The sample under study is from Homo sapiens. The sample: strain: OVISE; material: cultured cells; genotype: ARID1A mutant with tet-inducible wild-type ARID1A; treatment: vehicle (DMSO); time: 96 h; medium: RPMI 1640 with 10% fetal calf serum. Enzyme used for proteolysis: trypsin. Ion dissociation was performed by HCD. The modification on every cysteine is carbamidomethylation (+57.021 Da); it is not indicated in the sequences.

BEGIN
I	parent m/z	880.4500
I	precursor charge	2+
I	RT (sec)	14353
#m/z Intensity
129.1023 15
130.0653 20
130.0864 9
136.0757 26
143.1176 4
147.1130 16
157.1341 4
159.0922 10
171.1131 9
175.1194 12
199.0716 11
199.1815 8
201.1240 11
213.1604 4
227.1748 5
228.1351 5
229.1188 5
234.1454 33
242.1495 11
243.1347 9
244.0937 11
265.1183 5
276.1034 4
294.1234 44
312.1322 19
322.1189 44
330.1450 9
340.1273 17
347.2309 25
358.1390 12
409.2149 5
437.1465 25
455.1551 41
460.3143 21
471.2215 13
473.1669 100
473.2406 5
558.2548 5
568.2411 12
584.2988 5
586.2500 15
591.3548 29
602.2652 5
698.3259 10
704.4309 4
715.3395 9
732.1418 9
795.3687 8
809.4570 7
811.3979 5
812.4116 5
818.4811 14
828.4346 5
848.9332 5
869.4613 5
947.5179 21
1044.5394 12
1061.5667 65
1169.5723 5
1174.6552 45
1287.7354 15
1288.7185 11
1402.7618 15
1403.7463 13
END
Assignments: [(147.1130, "y1 +K"), (234.1454, "y2 +S"), (347.2309, "y3 +L"), (460.3143, "y4 +L"), (591.3548, "y5 +M"), (704.4309, "y6 +I"), (818.4811, "y7 +N"), (947.5179, "y8 +E"), (1061.5667, "y9 +N"), (1174.6552, "y10 +L"), (1287.7354, "y11 +L"), (1402.7618, "y12 +D"), (358.1390, "b2 +[Acetyl]-EW"), (473.1669, "b3 +D"), (586.2500, "b4 +L"), (129.1023, "y1-H2O"), (130.0864, "y1-NH3"), (1044.5394, "y9-NH3"), (340.1273, "b2-H2O"), (455.1551, "b3-H2O"), (568.2411, "b4-H2O"), (795.3687, "b6-H2O"), (330.1450, "a2"), (558.2548, "a4"), (199.1815, "internal-LL-CO"), (201.1240, "internal-LS"), (227.1748, "internal-LL"), (228.1351, "internal-LN"), (229.1188, "internal-DL"), (244.0937, "internal-NE"), (471.2215, "internal-LNEN"), (159.0922, "imm(W)")]
Candidate sequences:
- [Acetyl]-EWDLLNENIMLLSK, probability 99%
PTMs: acetylation on the N-terminus
Formula: C79H126N18O25S
Cleavages seen: 12 of 13
Precursor neutral mass: 1758.885 Da